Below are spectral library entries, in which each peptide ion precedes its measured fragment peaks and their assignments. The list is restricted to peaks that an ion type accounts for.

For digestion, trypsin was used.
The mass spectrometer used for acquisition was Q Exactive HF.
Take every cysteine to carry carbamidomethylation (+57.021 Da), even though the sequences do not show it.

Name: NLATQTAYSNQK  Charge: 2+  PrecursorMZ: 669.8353
* (129.102,5) "y(1)-H2O+"
* (130.086,3) "y(1)-NH3+"
* (136.076,5) "immonium Y"
* (147.113,3) "y(1)+"
* (173.092,7) "internal AT"
* (200.139,100) "a(2)+"
* (211.108,13) "b(2)-NH3+"
* (228.134,86) "b(2)+"
* (230.114,8) "internal TQ"
* (258.145,5) "y(2)-NH3+"
* (275.171,5) "y(2)+"
* (281.161,6) "b(3)-H2O+"
* (282.145,10) "b(3)-NH3+"
* (299.171,44) "b(3)+"
* (372.187,4) "y(3)-NH3+"
* (382.208,6) "b(4)-H2O+"
* (389.214,13) "y(3)+"
* (400.218,10) "b(4)+"
* (402.198,4) "internal ATQT"
* (459.220,4) "y(4)-NH3+"
* (461.226,3) "y(8)-H2O++"
* (476.246,35) "y(4)+"
* (511.749,5) "y(9)-H2O++"
* (512.244,3) "y(9)-NH3++"
* (547.268,14) "y(10)-H2O++"
* (639.309,32) "y(5)+"
* (660.829,5) "parent-H2O++"
* (710.347,36) "y(6)+"
* (793.383,5) "y(7)-H2O+"
* (794.368,5) "y(7)-NH3+"
* (811.393,56) "y(7)+"
* (921.439,8) "y(8)-H2O+"
* (922.427,16) "y(8)-NH3+"
* (939.453,26) "y(8)+"
* (1022.487,6) "y(9)-H2O+"
* (1023.482,6) "y(9)-NH3+"
* (1040.499,80) "y(9)+"
* (1093.527,14) "y(10)-H2O+"
* (1094.517,14) "y(10)-NH3+"
* (1111.536,79) "y(10)+"
Estimated probability: 0.99

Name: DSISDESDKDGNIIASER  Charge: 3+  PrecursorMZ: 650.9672
* (173.128,7) "internal SI-CO"
* (175.071,14) "a(2)+"
* (175.119,9) "y(1)+"
* (201.123,7) "internal SI"
* (203.066,17) "b(2)+"
* (270.144,6) "internal SIS-H2O"
* (288.156,5) "internal SIS"
* (298.139,28) "b(3)-H2O+"
* (316.150,5) "b(3)+"
* (332.108,6) "internal SDE"
* (391.193,14) "y(3)+"
* (403.182,5) "b(4)+"
* (462.230,58) "y(4)+"
* (551.795,8) "y(10)++"
* (575.314,67) "y(5)+"
* (652.825,10) "y(12)++"
* (653.326,13) "y(12)++ isotope"
* (688.398,7) "y(6)+"
* (708.340,9) "y(13)-H2O++"
* (708.840,9) "y(13)-H2O++ isotope"
* (717.344,12) "y(13)++"
* (717.849,14) "y(13)++ isotope"
* (766.352,6) "y(14)-NH3++"
* (774.859,21) "y(14)++"
* (809.371,10) "y(15)-H2O++"
* (818.375,77) "y(15)++"
* (818.876,100) "y(15)++ isotope"
* (859.462,10) "y(8)+"
* (874.917,7) "y(16)++"
* (974.487,14) "y(9)+"
* (1263.494,15) "b(12)+"
* (1264.497,17) "b(12)+ isotope"
Estimated probability: 0.99